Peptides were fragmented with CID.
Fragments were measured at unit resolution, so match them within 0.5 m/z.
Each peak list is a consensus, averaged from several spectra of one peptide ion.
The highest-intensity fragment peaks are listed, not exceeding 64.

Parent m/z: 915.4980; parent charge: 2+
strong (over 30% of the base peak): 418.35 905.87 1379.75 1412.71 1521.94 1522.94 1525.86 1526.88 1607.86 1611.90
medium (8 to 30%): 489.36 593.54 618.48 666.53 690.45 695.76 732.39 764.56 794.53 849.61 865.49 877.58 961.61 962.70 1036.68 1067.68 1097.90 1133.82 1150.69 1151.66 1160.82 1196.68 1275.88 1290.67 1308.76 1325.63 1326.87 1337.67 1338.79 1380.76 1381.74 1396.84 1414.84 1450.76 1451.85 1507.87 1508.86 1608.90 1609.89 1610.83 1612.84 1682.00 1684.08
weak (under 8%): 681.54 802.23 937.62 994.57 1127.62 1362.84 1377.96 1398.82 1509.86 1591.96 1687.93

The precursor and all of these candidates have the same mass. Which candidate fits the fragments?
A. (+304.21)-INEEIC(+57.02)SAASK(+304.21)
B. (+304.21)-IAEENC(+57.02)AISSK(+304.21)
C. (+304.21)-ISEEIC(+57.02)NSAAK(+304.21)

C, which is (+304.21)-ISEEIC(+57.02)NSAAK(+304.21). The number of matched b and y ions is 4 for A, 5 for B and 11 for C.

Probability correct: 99%
Peak identities: 1412.71 is y10, 1379.75 is b10, 418.35 is b1, 1380.76 is b10 iso1, 1290.67 is b9-18, 1067.68 is y7, 1196.68 is y8, 1308.76 is b9, 1150.69 is b7, 1036.68 is b6, 794.53 is y5, 1325.63 is y9, 1151.66 is b7 iso1, 593.54 is y3, 1362.84 is b10-17, 937.62 is y6-17